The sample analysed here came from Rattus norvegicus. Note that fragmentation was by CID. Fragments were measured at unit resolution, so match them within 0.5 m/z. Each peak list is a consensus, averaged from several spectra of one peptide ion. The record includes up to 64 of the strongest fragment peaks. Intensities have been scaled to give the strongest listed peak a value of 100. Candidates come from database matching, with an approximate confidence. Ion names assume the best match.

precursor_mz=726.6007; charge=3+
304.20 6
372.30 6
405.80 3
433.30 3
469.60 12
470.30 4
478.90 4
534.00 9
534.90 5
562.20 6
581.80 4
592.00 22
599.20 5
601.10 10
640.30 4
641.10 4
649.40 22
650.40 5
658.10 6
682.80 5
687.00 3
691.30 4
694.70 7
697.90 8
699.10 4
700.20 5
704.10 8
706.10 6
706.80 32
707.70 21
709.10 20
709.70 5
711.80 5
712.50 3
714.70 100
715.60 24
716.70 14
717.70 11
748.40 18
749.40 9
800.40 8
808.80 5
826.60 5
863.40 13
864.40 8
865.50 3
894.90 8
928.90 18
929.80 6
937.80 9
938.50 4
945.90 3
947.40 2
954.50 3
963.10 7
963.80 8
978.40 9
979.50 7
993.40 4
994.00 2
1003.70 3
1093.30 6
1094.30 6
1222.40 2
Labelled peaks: 304.20 -> y2 +ER | 433.30 -> y3 +E | 562.20 -> y4 +E | 691.30 -> y5 +E | 748.40 -> y6 +G | 863.40 -> y7 +D | 978.40 -> y8 +D | 1093.30 -> y9 +D | 1222.40 -> y10 +E | 826.60 -> y14^2 | 894.90 -> y15^2 +H | 601.10 -> b10^2 | 808.80 -> b14^2 | 937.80 -> b16^2 +EE | 592.00 -> b10-18^2 | 649.40 -> b11-18^2 | 706.80 -> b12-18^2 | 928.90 -> b16-18^2 | 749.40 -> y6 13C | 864.40 -> y7 13C | 979.50 -> y8 13C
Peptide: HDHHGNEEEDDDGEEEER
How sure: high
Modified residues: none; Bonds covered: 11 of 17; Residues whose order the peaks leave open: H1-H3, G5-E8, E17-R18